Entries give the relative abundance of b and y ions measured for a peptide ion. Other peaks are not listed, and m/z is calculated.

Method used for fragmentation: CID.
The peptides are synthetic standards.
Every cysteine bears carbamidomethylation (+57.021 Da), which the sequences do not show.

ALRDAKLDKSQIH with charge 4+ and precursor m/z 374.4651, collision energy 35
156.077; 3 "y1"
242.629; 1 "y4++"
306.677; 2 "y5++"
323.522; 2 "y8+++"
341.230; 11 "b3"
347.201; 100 "y9+++"
364.190; 1 "y6++"
384.740; 1 "b7++"
420.732; 10 "y7++"
437.577; 2 "y11+++"
442.253; 1 "b8++"
456.257; 35 "b4"
484.251; 3 "y4"
506.301; 4 "b9++"
527.294; 1 "b5"

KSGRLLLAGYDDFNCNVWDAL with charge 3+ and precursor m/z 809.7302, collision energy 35
318.166; 2 "y3"
328.216; 2 "b6++"
384.758; 6 "b7++"
420.277; 6 "b8++"
504.245; 9 "y4"
530.319; 5 "b10++"
587.833; 5 "b11++"
603.314; 1 "y5"
645.346; 5 "b12++"
655.425; 1 "b6"
717.357; 4 "y6"
718.880; 9 "b13++"
768.509; 3 "b7"
775.902; 8 "b14++"
855.917; 7 "b15++"
877.387; 2 "y7"
912.939; 8 "b16++"
962.473; 100 "b17++"
991.430; 3 "y8"
1055.512; 52 "b18++"
1113.026; 70 "b19++"
1138.499; 2 "y9"
1148.544; 70 "b20++"
1150.044; 34 "y20++"
1659.674; 2 "y14"

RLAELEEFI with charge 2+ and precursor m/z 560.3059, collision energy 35
279.170; 26 "y2"
341.230; 2 "b3"
356.703; 1 "b6++"
408.213; 6 "y3"
421.224; 11 "b7++"
470.272; 5 "b4"
494.759; 100 "b8++"
537.255; 12 "y4"
583.356; 11 "b5"
650.340; 4 "y5"
712.399; 19 "b6"
841.441; 61 "b7"
988.510; 40 "b8"

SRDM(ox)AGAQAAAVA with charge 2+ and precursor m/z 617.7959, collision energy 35
452.701; 2 "b9++"
488.219; 14 "b10++"
506.203; 1 "b4"
523.738; 97 "b11++"
573.272; 100 "b12++"
574.280; 45 "y12++"
634.261; 1 "b6"
705.298; 2 "b7"
833.357; 4 "b8"
904.394; 4 "b9"
975.431; 5 "b10"
1046.468; 8 "b11"

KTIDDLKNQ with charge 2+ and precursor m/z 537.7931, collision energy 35
230.150; 7 "b2"
261.119; 37 "y2"
309.166; 3 "y5++"
343.234; 10 "b3"
389.214; 27 "y3"
407.737; 10 "b7++"
423.222; 7 "y7++"
458.261; 100 "b4"
464.759; 87 "b8++"
473.746; 43 "y8++"
502.298; 70 "y4"
573.288; 47 "b5"
617.325; 40 "y5"
686.372; 40 "b6"
732.352; 30 "y6"
814.467; 90 "b7"
845.436; 47 "y7"
928.510; 93 "b8"
946.484; 67 "y8"